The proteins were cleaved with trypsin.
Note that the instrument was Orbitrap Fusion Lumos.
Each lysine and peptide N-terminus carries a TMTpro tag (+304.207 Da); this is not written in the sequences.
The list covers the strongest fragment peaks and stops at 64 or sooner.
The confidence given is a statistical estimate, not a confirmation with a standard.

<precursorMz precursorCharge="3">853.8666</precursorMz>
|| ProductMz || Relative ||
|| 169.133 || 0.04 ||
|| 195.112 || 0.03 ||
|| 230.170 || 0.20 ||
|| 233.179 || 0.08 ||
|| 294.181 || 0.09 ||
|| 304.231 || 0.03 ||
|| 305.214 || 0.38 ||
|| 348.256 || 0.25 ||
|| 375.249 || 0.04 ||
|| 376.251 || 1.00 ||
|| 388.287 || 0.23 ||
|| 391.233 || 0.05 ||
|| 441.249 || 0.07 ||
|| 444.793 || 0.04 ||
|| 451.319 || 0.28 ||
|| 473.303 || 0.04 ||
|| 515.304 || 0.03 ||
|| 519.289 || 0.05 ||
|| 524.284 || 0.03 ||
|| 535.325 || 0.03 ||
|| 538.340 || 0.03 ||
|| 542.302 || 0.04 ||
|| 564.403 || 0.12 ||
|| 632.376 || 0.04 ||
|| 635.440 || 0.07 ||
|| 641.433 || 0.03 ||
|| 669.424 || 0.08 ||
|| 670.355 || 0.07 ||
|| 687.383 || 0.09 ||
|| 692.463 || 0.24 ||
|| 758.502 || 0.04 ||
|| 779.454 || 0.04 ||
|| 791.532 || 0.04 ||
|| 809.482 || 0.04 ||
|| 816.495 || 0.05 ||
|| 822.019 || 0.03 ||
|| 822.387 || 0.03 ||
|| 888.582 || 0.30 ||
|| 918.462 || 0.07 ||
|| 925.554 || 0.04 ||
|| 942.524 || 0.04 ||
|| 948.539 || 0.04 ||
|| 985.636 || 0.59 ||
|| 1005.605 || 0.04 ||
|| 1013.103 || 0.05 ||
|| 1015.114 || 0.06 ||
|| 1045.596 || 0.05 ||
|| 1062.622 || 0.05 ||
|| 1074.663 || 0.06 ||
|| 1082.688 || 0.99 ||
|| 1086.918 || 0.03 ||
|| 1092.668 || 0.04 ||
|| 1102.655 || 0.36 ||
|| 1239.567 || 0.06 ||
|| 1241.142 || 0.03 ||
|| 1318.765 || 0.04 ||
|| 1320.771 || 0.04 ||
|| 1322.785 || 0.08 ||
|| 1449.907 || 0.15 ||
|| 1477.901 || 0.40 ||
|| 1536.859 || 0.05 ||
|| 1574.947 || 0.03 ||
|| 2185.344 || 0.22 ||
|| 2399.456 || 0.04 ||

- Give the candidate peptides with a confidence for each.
  APPVFTQKPPPVGALK
Match confidence: 99%

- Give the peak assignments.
  - 195.112: PP internal
- 294.181: PPV internal
- 305.214: cleaved tag
- 348.256: a1
- 376.251: b1
- 391.233: PPPV internal
- 441.249: PPVF internal
- 444.793: y6 2+
- 451.319: y1
- 473.303: b2
- 519.289: PPPVGA internal
- 535.325: PPVGAL internal
- 564.403: y2
- 635.440: y3
- 641.433: a4
- 669.424: b4
- 670.355: PPVFTQ internal
- 692.463: y4
- 791.532: y5
- 809.482: FTQK internal
- 816.495: b5
- 822.019: y10 2+
- 888.582: y6
- 925.554: b12-H2O 2+
- 985.636: y7
- 1005.605: PVFTQK internal
- 1045.596: b7
- 1082.688: y8
- 1092.668: y15 2+
- 1449.907: a8
- 1477.901: b8
- 1574.947: b9

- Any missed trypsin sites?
  None present.

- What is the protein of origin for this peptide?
  Titin (Ttn, A2ASS6), residues 7344 to 7359.

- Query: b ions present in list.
  b1, b2, b4, b5, b7, b8 and b9.

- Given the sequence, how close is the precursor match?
  By calculation the m/z is 853.8663, which means an error of +0.4 ppm.